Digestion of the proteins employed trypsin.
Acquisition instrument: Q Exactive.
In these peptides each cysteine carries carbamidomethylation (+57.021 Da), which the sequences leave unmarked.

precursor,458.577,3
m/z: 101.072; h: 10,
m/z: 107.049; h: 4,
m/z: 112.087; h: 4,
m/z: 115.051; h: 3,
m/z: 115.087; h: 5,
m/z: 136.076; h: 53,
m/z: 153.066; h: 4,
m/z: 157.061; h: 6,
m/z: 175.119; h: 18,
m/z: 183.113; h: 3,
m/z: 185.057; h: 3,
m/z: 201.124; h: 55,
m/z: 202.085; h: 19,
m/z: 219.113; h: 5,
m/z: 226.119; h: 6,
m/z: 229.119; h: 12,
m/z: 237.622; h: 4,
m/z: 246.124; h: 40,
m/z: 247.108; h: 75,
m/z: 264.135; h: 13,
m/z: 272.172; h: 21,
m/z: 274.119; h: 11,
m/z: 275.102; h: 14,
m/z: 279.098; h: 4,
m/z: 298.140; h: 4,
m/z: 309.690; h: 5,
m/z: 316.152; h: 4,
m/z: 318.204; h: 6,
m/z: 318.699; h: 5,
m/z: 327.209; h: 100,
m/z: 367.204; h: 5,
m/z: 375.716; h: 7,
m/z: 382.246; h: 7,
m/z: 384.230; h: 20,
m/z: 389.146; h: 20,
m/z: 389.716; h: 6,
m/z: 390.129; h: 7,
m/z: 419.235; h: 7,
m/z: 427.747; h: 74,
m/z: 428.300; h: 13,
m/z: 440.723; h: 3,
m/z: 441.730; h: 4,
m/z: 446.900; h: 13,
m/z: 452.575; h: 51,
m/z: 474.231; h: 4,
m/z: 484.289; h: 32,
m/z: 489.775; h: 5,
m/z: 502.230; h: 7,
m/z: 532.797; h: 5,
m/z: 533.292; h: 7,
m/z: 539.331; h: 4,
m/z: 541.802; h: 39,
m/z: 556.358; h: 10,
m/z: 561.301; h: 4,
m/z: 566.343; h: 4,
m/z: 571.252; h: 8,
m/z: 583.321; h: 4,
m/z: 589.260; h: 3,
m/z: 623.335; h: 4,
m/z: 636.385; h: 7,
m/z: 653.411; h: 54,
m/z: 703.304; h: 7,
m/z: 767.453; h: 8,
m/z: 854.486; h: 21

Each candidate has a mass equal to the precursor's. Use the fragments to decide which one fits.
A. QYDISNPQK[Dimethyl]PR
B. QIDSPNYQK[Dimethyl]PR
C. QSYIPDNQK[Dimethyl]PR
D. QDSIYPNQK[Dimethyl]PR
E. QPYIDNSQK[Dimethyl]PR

A, that is, QYDISNPQK[Dimethyl]PR.

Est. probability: 90%
Ions assigned: 175.119 -> y1 | 272.172 -> y2 | 428.300 -> y3 | 556.358 -> y4 | 653.411 -> y5 | 327.209 -> y5²⁺ | 767.453 -> y6 | 384.230 -> y6²⁺ | 854.486 -> y7 | 427.747 -> y7²⁺ | 484.289 -> y8²⁺ | 541.802 -> y9²⁺ | 623.335 -> y10²⁺ | 539.331 -> y4-NH3 | 636.385 -> y5-NH3 | 318.699 -> y5-NH3²⁺ | 375.716 -> y6-NH3²⁺ | 419.235 -> y7-NH3²⁺ | 532.797 -> y9-H2O²⁺ | 533.292 -> y9-NH3²⁺ | 274.119 -> b2-H2O | 275.102 -> b2-NH3 | 389.146 -> b3-H2O | 390.129 -> b3-NH3 | 502.230 -> b4-H2O | 589.260 -> b5-H2O | 703.304 -> b6-H2O | 101.072 -> a1 | 264.135 -> a2 | 452.575 -> precursor-H2O³⁺ | 183.113 -> int. IS-H2O | 201.124 -> int. IS | 226.119 -> int. PQ | 229.119 -> int. DI | 279.098 -> int. YD | 298.140 -> int. DIS-H2O | 316.152 -> int. DIS | 382.246 -> int. PQK[Dimethyl] | 112.087 -> Imm-R-NH3 | 136.076 -> Imm-Y